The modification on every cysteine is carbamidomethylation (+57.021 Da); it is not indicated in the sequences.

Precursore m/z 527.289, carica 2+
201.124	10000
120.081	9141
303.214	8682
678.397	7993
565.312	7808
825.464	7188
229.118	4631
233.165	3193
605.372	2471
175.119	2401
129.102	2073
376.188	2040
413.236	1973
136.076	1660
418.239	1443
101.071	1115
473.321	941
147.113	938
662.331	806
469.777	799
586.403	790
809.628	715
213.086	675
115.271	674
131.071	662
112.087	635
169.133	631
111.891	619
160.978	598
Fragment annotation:
201.124 a2
120.081 imm. F
303.214 y2
678.397 y5
565.312 y4
825.464 y6
229.118 b2
175.119 y1
376.188 b3
413.236 y6++
418.239 y3
469.777 y7++
112.087 imm. R-NH3
Match: DLFIFDKR [0.99]
Modifications: none
Monoisotopic mass: 1052.5655 Da
Matched intensity: 78%
Source protein: Acyl-coenzyme A oxidase (POX1, P13711)
Measured neutral mass: 1052.563 Da
Residues the ladder does not order: none

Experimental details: The sample was prepared from Saccharomyces cerevisiae. Recorded for this sample: material: mitochondria. Proteins were proteolysed with trypsin. Instrument = Orbitrap Exploris 480.